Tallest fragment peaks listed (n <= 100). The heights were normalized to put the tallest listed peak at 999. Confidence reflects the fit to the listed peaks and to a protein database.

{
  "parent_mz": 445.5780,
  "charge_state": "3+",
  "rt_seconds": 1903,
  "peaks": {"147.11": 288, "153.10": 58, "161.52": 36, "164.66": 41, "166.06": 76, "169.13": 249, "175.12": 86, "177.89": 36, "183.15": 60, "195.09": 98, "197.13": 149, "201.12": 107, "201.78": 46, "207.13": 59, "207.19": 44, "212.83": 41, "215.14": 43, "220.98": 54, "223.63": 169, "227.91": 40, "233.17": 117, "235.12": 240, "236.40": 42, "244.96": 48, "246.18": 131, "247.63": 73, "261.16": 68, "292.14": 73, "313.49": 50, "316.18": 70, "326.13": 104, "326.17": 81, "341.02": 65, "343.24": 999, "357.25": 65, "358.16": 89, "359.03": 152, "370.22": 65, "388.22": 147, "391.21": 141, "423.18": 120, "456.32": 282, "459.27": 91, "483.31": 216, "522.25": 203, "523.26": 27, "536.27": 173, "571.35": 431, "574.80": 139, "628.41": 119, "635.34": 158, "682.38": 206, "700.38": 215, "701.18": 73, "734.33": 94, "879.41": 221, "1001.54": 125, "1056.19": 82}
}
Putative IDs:
1. VPHGMLEDLPVK	high
Modified residues: none | Molecular formula: C60H99N15O17S | Theoretical neutral mass: 1333.7064 Da | Precursor mass error: +4.3 ppm | Share of listed intensity explained: 65% | Bond coverage: 10 of 11 | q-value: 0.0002
Identified fragments: 147.11 y1 +K | 246.18 y2 +V | 343.24 y3 +P | 456.32 y4 +L | 571.35 y5 +D | 700.38 y6 +E | 1001.54 y9 +GML | 197.13 b2 +VP | 391.21 b4 +HG | 522.25 b5 +M | 635.34 b6 +L | 879.41 b8 +ED | 682.38 y6-H2O | 316.18 b3-H2O | 536.27 b10-H2O²⁺ | 169.13 a2 | 195.09 int(HG) | 207.13 int(PH-CO) | 235.12 int(PH) | 292.14 int(PHG) | 326.13 int(HGM) | 326.17 int(DLP) | 358.16 int(LED) | 423.18 int(PHGM)

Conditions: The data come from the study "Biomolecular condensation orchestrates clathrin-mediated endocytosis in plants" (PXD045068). Sample source (organism): Arabidopsis thaliana. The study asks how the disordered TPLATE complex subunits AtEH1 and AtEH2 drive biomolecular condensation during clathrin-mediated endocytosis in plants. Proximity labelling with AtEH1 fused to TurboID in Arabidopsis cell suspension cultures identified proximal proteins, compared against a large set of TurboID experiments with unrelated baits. PSB-D Arabidopsis cell suspension cultures expressing AtEH1-linker-TurboID; biotinylated proteins streptavidin-enriched and digested; LC-MS/MS on Q Exactive; Mascot search; enrichment scored against unrelated-bait TurboID datasets. Recorded for this sample: strain: PSB-D; material: cell suspension culture. Cleaved with trypsin. Source instrument: Q Exactive.